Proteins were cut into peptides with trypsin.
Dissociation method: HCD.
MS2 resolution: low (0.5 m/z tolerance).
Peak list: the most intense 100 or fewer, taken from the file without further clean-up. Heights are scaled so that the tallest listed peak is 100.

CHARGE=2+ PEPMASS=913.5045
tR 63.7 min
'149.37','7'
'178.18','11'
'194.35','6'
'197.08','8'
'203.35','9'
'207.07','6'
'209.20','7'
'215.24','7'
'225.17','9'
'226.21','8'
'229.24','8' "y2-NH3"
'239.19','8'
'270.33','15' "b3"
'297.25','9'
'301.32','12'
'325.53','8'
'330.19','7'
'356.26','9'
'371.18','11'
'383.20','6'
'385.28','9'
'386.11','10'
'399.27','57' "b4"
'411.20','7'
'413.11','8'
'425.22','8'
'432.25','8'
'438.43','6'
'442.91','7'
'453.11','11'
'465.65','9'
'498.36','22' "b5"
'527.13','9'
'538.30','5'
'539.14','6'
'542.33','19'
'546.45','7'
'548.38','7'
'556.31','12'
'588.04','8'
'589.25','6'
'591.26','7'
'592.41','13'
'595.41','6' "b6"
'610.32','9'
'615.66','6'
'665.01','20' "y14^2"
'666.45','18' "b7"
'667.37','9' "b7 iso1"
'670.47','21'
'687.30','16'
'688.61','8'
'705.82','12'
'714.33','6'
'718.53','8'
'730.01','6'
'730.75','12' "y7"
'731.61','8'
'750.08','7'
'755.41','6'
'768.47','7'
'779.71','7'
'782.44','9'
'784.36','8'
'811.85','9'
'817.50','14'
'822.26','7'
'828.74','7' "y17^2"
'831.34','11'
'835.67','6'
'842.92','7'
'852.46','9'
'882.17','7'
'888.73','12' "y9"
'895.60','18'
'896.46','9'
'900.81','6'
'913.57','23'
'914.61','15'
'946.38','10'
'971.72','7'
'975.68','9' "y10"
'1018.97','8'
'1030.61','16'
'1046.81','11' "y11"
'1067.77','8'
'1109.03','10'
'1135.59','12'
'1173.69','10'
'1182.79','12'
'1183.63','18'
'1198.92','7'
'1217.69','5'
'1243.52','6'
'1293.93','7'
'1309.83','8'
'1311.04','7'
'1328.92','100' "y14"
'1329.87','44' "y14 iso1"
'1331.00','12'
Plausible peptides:
* AVVEVPANASGTVQSVAVK (prob. 99%)
Elemental formula: C79H136N22O27 | Theoretical neutral mass: 1824.9945 Da | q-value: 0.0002 | Organism: Deinococcus radiodurans | Precursor neutral mass: 1824.994 Da | Stretches of unproven order: A1-V2, G11-T12, V13-K19